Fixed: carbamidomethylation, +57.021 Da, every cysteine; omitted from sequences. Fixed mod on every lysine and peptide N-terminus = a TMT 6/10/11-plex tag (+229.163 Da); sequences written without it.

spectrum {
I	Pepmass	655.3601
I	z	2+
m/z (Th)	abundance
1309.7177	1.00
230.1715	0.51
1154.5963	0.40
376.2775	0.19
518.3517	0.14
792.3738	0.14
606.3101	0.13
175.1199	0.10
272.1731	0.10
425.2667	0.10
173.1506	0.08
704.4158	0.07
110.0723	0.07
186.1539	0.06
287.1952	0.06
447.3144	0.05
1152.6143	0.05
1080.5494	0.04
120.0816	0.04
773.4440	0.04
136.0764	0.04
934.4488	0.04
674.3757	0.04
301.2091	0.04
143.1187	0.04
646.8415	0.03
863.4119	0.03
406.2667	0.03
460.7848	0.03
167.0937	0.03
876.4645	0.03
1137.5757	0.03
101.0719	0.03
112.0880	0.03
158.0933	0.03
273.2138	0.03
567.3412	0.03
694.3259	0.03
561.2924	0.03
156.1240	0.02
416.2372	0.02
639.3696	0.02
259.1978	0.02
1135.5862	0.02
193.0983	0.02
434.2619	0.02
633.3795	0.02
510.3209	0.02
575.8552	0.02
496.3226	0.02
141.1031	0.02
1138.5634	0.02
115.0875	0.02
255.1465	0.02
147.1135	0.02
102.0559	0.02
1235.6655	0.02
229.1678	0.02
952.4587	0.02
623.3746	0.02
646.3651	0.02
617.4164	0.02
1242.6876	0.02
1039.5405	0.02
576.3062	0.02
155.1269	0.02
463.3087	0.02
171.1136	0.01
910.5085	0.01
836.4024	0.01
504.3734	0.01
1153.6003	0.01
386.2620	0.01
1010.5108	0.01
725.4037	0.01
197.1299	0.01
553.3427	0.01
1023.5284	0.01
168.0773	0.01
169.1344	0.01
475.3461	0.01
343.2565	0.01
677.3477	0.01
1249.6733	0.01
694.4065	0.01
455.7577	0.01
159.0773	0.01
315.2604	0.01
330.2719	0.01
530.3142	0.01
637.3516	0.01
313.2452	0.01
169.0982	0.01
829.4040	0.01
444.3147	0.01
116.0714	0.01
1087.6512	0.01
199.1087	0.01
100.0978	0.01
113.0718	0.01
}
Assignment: GFGDADAAK - near certain
Modified residues: only the fixed ones
Molecular formula: C52[13C]8H94N12[15N]2O18
Precursor mass error: -1.8 ppm
Backbone bonds with an ion: 7 of 8
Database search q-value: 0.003
From protein: D-beta-hydroxybutyrate dehydrogenase (hbdH1, Q9X6U2)
Location: 35-43
Protein's organism: Cupriavidus necator
Neutral mass: 1308.706 Da
Specificity: one end was not made by the enzyme
Fragment assignments:
1309.7177,p
230.1715,intact tag
376.2775,y1
518.3517,y3
792.3738,b6
606.3101,b4
704.4158,y5
287.1952,b1
447.3144,y2
120.0816,imm(F)
934.4488,b8
863.4119,b7
406.2667,a2
876.4645,y7
259.1978,a1
434.2619,b2
633.3795,y4
1023.5284,y8
677.3477,b5

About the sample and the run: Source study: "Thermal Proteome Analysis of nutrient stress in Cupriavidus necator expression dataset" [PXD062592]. Material from Cupriavidus necator H16 was analysed. The sample was digested using trypsin. Data were collected on Q Exactive. Processing: isotope clusters collapsed and converted to charge 1; other peaks left as measured.